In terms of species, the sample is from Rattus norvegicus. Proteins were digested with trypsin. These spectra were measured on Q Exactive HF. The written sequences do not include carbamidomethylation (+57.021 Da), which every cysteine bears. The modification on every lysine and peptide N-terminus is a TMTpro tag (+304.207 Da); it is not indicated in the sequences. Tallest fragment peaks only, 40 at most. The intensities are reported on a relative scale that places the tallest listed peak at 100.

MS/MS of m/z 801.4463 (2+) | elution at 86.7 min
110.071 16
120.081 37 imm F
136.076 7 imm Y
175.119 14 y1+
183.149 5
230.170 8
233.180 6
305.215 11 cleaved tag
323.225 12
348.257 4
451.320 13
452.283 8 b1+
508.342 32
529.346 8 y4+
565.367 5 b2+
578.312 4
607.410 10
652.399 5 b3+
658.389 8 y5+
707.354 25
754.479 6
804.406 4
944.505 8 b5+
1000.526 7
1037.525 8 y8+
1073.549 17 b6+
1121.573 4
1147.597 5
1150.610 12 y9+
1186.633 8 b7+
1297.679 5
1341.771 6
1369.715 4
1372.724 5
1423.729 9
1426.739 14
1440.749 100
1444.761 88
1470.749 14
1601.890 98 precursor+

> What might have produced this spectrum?
FLSYEELLQR
ID confidence: 99%

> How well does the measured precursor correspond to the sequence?
Calculation gives m/z 801.4466, hence an error of -0.3 ppm.

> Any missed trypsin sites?
Zero.

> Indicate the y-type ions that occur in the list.
y1, y4, y5, y8 and y9.